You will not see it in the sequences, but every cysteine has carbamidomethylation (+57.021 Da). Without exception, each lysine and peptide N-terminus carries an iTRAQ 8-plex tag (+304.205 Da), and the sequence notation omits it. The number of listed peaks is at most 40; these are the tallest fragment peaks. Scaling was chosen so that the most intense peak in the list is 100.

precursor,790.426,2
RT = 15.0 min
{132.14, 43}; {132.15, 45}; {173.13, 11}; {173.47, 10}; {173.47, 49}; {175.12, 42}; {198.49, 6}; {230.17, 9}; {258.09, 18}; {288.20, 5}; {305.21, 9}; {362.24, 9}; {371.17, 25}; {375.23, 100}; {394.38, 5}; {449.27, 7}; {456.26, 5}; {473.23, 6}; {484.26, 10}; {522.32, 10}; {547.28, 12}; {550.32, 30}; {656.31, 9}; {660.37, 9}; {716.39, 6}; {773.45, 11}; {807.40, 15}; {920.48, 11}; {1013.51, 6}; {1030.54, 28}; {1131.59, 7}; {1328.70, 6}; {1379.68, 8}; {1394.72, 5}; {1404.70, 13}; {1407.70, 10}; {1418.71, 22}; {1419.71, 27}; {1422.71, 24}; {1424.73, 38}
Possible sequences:
#1 GSTPCLIGDSIR | 99%
Modifications: only the fixed ones | Calculated mass: 1578.8342 Da | Backbone bonds with an ion: 9 of 11 | Organism: Saccharomyces cerevisiae | Observed mass: 1578.837 Da | Order taken from the database: P4-C5, G8-D9
What each peak is: 175.12 -> y1, 258.09 -> int PC, 288.20 -> y2, 305.21 -> tag ion, 362.24 -> b1, 371.17 -> int PCL, 375.23 -> y3, 449.27 -> b2, 473.23 -> y4-NH3, 484.26 -> int PCLI, 522.32 -> a3, 547.28 -> y5, 550.32 -> b3, 656.31 -> int PCLIGD, 660.37 -> y6, 773.45 -> y7, 807.40 -> b5, 920.48 -> b6, 1013.51 -> y9-NH3, 1030.54 -> y9, 1131.59 -> y10

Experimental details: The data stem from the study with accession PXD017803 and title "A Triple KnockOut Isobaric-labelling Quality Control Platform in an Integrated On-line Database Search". This one is from Saccharomyces cerevisiae. For digestion, trypsin was used. The method of fragmentation was HCD.